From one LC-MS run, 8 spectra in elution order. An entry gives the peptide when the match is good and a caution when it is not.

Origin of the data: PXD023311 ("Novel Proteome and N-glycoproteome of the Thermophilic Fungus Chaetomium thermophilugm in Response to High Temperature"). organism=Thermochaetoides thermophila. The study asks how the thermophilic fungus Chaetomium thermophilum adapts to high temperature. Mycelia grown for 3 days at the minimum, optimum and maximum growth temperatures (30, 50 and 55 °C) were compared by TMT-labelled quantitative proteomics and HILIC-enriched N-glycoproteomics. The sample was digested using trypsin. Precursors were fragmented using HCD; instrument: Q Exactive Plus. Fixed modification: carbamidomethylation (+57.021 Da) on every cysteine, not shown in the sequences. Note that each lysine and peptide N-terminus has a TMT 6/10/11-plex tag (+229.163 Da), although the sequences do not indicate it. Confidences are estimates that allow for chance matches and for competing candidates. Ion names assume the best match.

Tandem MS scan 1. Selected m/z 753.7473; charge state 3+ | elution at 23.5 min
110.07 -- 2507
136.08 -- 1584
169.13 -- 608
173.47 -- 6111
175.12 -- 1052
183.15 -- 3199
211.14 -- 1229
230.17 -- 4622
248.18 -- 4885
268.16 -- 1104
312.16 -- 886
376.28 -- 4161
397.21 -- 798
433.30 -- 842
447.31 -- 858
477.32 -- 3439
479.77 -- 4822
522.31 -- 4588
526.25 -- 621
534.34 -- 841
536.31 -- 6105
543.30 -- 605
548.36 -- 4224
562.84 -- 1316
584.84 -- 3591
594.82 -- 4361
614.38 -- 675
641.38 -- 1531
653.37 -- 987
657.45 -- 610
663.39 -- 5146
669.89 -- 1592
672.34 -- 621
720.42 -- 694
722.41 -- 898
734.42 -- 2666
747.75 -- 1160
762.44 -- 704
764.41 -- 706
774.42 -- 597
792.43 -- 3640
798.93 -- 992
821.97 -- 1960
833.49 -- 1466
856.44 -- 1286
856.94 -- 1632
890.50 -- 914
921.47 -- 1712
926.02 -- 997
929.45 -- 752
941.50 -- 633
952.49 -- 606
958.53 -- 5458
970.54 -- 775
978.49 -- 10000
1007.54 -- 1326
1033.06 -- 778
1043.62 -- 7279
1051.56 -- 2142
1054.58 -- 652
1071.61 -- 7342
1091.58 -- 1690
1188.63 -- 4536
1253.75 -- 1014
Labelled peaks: 376.28 = y1 +K | 477.32 = y2 +T | 548.36 = y3 +A | 663.39 = y4 +D | 792.43 = y5 +E | 921.47 = y6 +E | 978.49 = y7 +G | 1091.58 = y8 +I | 1188.63 = y9 +P | 594.82 = y9^2 | 614.38 = b3 +RVE | 958.53 = b6 +WTG | 479.77 = b6^2 | 1071.61 = b7 +I | 536.31 = b7^2 | 584.84 = b8^2 +P | 641.38 = b9^2 +I | 669.89 = b10^2 +G | 734.42 = b11^2 +E | 798.93 = b12^2 +E | 856.44 = b13^2 +D | 774.42 = y5-H2O | 941.50 = b6-NH3 | 1054.58 = b7-NH3 | 1043.62 = a7 | 747.75 = precursor-H2O^3 | 183.15 = int. IP-CO | 211.14 = int. IP | 268.16 = int. GIP | 397.21 = int. PIGE | 526.25 = int. PIGEE | 230.17 = whole tag | 856.94 = b13^2 M+1
Candidate sequences:
1) RVEWTGIPIGEEDATK [secure]

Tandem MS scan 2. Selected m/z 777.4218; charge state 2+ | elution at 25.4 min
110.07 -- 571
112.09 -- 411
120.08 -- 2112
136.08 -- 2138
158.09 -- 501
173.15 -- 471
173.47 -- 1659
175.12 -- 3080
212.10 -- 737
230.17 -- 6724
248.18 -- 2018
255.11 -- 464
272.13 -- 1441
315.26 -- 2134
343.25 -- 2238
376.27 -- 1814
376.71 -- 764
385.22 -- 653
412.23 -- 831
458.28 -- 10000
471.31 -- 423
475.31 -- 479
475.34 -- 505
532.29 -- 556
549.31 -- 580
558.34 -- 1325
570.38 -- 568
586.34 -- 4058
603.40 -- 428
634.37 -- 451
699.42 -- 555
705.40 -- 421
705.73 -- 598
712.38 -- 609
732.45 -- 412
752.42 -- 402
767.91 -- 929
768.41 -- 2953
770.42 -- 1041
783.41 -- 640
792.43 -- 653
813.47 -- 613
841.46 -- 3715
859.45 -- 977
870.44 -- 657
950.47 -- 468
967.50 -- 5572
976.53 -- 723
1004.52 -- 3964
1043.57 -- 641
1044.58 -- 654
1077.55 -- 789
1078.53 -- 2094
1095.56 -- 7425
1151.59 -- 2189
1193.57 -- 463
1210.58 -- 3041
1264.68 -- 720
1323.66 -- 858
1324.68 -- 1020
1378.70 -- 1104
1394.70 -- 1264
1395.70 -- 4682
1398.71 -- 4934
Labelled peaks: 175.12 = y1 +R | 549.31 = y4 +FLN | 712.38 = y5 +Y | 783.41 = y6 +A | 870.44 = y7 +S | 967.50 = y8 +P | 1095.56 = y9 +Q | 1210.58 = y10 +D | 343.25 = b1 +L | 458.28 = b2 +D | 586.34 = b3 +Q | 770.42 = b5 +PS | 841.46 = b6 +A | 1004.52 = b7 +Y | 1151.59 = b8 +F | 1264.68 = b9 +L | 158.09 = y1-NH3 | 272.13 = y2-NH3 | 385.22 = y3-NH3 | 532.29 = y4-NH3 | 950.47 = y8-NH3 | 1077.55 = y9-H2O | 1078.53 = y9-NH3 | 1193.57 = y10-NH3 | 752.42 = b5-H2O | 315.26 = a1 | 558.34 = a3 | 813.47 = a6 | 976.53 = a7 | 767.91 = precursor-H2O^2 | 768.41 = precursor-NH3^2 | 112.09 = imm(R-NH3) | 120.08 = imm(F) | 136.08 = imm(Y) | 230.17 = whole tag
Candidate sequences:
1) LDQPSAYFLNR via the M+1 peak [secure]

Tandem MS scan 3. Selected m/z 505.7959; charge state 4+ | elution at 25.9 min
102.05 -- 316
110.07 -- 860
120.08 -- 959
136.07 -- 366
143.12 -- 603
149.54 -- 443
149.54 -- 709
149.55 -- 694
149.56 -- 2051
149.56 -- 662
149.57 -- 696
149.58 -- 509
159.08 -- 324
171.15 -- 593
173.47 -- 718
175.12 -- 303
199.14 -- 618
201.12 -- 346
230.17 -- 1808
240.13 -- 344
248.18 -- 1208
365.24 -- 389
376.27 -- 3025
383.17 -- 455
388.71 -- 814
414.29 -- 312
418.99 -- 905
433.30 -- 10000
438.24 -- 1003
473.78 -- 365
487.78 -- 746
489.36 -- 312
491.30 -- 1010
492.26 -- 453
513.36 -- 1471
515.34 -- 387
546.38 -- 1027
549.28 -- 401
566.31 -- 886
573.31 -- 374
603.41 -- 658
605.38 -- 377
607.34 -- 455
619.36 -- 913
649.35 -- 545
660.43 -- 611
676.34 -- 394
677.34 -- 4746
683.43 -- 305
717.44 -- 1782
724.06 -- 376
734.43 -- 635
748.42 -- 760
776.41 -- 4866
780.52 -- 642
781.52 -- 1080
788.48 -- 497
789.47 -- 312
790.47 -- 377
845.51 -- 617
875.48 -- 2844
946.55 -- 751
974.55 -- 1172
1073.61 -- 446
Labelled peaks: 376.27 = y1 +K | 433.30 = y2 +G | 546.38 = y3 +L | 603.41 = y4 +G | 660.43 = y5 +G | 717.44 = y6 +G | 788.48 = y7 +A | 845.51 = y8 +G | 946.55 = y9 +T | 473.78 = y9^2 | 492.26 = b2 +FD | 549.28 = b3 +G | 677.34 = b4 +Q | 776.41 = b5 +V | 875.48 = b6 +V | 974.55 = b7 +V | 1073.61 = b8 +V | 649.35 = a4 | 748.42 = a5 | 159.08 = int. TG | 171.15 = int. VV-CO | 199.14 = int. VV | 201.12 = int. VT | 120.08 = imm(F) | 230.17 = whole tag
Candidate sequences:
1) FDGQVVVVTGAGGGLGK via the M+1 peak [secure]

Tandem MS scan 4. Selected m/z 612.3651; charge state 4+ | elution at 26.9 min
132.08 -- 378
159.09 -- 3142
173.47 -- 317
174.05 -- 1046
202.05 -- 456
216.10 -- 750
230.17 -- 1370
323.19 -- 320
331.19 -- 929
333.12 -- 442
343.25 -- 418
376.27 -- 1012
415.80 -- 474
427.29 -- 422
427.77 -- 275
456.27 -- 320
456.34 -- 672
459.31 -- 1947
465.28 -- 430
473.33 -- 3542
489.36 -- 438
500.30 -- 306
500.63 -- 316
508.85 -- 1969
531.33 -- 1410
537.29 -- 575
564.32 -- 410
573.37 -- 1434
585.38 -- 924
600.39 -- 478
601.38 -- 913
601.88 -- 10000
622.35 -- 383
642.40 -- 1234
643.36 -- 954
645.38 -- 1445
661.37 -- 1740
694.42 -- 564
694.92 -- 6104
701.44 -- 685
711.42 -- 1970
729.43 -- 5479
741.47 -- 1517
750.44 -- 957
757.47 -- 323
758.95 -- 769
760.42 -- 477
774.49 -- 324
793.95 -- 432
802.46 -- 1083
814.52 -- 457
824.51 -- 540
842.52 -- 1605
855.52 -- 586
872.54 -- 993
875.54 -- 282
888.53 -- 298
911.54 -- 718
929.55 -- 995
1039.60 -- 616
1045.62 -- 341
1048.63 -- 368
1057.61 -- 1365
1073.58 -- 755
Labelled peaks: 376.27 = y1 +K | 473.33 = y2 +P | 415.80 = y3^2 +K | 459.31 = y4^2 +S | 508.85 = y5^2 +V | 573.37 = y6^2 +E | 601.88 = y7^2 +G | 694.92 = y8^2 +W | 758.95 = y9^2 +Q | 802.46 = y10^2 +S | 343.25 = b1 +I | 456.34 = b2 +L | 585.38 = b3 +E | 642.40 = b4 +G | 729.43 = b5 +S | 842.52 = b6 +I | 929.55 = b7 +S | 1057.61 = b8 +Q | 750.44 = y9-NH3^2 | 793.95 = y10-NH3^2 | 711.42 = b5-H2O | 824.51 = b6-H2O | 911.54 = b7-H2O | 1039.60 = b8-H2O | 701.44 = a5 | 814.52 = a6 | 216.10 = int. SQ | 159.09 = imm(W) | 230.17 = whole tag
Candidate sequences:
1) ILEGSISQWGEVSKPK via the M+1 peak [secure]

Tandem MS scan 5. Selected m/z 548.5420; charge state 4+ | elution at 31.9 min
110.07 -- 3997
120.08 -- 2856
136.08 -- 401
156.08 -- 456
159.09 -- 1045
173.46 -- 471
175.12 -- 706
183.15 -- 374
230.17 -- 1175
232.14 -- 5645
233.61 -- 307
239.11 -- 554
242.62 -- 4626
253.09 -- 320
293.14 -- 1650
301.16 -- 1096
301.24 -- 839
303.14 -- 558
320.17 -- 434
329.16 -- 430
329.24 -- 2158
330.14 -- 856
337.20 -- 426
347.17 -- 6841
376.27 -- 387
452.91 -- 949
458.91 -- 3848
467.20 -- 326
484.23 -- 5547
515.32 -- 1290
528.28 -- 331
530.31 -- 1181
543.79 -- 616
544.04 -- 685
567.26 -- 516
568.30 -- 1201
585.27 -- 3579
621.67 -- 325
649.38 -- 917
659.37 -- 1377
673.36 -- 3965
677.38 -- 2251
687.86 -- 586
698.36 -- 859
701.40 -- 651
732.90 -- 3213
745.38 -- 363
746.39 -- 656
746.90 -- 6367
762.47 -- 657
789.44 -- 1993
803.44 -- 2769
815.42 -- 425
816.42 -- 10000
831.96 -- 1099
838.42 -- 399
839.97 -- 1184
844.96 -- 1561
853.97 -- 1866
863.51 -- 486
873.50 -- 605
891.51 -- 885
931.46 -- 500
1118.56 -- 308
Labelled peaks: 175.12 = y1 +R | 232.14 = y2 +G | 347.17 = y3 +N[+0.9840] | 484.23 = y4 +H | 242.62 = y4^2 | 585.27 = y5 +T | 293.14 = y5^2 | 698.36 = y6 +L | 320.17 = y8^3 +LF | 528.28 = y9^2 +P | 687.86 = y11^2 +YR | 458.91 = y11^3 | 745.38 = y12^2 +D | 838.42 = y13^2 +W | 931.46 = y14^2 +W | 329.24 = b1 +V | 515.32 = b2 +W | 701.40 = b3 +W | 816.42 = b4 +D | 568.30 = b6^2 +YR | 673.36 = b8^2 +PL | 746.90 = b9^2 +F | 803.44 = b10^2 +L | 853.97 = b11^2 +T | 329.16 = y3-H2O | 330.14 = y3-NH3 | 467.20 = y4-NH3 | 567.26 = y5-H2O | 1118.56 = b6-NH3 | 844.96 = b11-H2O^2 | 301.24 = a1 | 543.79 = precursor-H2O^4 | 544.04 = precursor-NH3^4 | 239.11 = int. TH | 253.09 = int. HN[+0.9840] | 530.31 = int. YRPL | 110.07 = imm(H) | 120.08 = imm(F) | 136.08 = imm(Y) | 159.09 = imm(W) | 230.17 = whole tag
Candidate sequences:
1) VWWDYRPLFLTHN[+0.9840]GR via the M+1 peak [probable]

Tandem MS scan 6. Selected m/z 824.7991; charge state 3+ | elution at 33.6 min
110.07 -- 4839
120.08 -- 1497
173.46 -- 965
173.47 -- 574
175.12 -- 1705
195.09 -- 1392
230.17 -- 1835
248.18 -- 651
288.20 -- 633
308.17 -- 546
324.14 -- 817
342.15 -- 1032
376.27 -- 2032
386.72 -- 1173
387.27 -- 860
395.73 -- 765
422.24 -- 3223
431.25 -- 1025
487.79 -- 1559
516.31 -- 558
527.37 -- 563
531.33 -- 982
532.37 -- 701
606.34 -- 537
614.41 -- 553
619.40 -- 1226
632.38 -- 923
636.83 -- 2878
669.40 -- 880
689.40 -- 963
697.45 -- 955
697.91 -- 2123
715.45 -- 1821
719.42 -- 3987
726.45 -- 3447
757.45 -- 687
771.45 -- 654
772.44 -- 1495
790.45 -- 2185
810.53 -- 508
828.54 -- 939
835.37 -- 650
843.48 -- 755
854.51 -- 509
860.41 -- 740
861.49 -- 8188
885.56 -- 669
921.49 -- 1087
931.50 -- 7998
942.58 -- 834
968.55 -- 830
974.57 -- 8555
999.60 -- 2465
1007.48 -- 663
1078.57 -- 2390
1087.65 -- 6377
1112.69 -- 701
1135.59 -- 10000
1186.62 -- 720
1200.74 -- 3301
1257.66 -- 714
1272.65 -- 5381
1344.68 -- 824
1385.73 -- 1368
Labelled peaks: 175.12 = y1 +R | 606.34 = y5 | 719.42 = y6 +L | 931.50 = y8 +PD | 1078.57 = y9 +F | 1135.59 = y10 +G | 1272.65 = y11 +H | 636.83 = y11^2 | 1385.73 = y12 +I | 531.33 = b3 +TTV | 632.38 = b4 +T | 689.40 = b5 +G | 790.45 = b6 +T | 861.49 = b7 +A | 974.57 = b8 +L | 1087.65 = b9 +L | 1200.74 = b10 +I | 669.40 = b11^2 +H | 697.91 = b12^2 +G | 771.45 = b13^2 +F | 772.44 = b6-H2O | 843.48 = b7-H2O | 195.09 = int. HG | 308.17 = int. IHG | 342.15 = int. HGF | 110.07 = imm(H) | 120.08 = imm(F) | 230.17 = whole tag
Candidate sequences:
1) TTVTGTALLIHGFPDLALGW[+3.9949]R [probable]

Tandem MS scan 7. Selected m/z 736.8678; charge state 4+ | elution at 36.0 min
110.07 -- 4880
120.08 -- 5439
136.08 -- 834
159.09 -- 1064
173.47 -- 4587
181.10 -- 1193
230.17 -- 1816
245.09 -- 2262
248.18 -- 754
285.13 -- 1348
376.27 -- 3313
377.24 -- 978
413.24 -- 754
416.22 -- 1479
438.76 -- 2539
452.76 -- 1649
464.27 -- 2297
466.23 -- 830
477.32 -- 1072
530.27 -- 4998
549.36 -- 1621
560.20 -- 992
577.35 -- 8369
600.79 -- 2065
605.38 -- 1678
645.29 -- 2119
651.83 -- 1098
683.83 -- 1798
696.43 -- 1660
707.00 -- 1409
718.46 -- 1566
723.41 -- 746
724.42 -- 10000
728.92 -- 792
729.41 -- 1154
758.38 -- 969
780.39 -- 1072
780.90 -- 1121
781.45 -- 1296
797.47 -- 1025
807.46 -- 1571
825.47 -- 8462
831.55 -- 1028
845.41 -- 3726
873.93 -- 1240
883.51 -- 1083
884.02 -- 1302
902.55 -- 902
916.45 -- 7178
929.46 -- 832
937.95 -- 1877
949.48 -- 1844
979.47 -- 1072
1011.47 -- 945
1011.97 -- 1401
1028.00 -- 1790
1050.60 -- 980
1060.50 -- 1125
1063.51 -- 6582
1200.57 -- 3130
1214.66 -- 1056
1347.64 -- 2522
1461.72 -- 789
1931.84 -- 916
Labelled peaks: 416.22 = y4 | 530.27 = y5 +N | 645.29 = y6 +D | 758.38 = y7 +L | 845.41 = y8 +S | 916.45 = y9 +A | 1063.51 = y10 +F | 1200.57 = y11 +H | 600.79 = y11^2 | 1347.64 = y12 +F | 937.95 = y17^2 | 1011.47 = y18^2 +M[+15.9949] | 707.00 = y19^3 +P | 377.24 = b1 +F | 464.27 = b2 +S | 577.35 = b3 +L | 724.42 = b4 +F | 825.47 = b5 +T | 979.47 = y18-CH4SO^2 | 807.46 = b5-H2O | 549.36 = a3 | 696.43 = a4 | 797.47 = a5 | 245.09 = int. PM[+15.9949] | 285.13 = int. FH | 560.20 = int. PM[+15.9949]EAD | 110.07 = imm(H) | 120.08 = imm(F) | 230.17 = whole tag | 1011.97 = y18^2 M+1
Candidate sequences:
1) FSLFTPM[+15.9949]EADVLFHFASLDNPSGR via the M+1 peak [secure]

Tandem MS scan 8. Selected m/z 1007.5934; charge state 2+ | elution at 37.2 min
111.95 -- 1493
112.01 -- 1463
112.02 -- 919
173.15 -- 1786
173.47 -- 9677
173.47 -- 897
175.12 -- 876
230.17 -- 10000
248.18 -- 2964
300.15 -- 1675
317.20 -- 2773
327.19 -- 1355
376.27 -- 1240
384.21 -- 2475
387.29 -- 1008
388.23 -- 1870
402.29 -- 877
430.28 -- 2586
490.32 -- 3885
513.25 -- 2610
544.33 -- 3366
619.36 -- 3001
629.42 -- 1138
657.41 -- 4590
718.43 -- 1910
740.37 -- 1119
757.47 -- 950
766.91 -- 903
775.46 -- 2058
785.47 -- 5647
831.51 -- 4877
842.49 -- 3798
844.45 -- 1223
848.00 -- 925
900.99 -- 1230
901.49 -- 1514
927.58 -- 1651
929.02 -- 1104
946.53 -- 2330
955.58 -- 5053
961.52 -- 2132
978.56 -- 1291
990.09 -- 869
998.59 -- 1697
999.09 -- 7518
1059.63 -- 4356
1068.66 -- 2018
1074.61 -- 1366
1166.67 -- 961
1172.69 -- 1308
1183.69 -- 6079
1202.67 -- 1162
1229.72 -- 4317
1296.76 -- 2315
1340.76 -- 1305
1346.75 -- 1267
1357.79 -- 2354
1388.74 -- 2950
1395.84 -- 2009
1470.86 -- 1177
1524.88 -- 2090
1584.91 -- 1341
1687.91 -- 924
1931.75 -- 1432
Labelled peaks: none
Candidate sequences: unassigned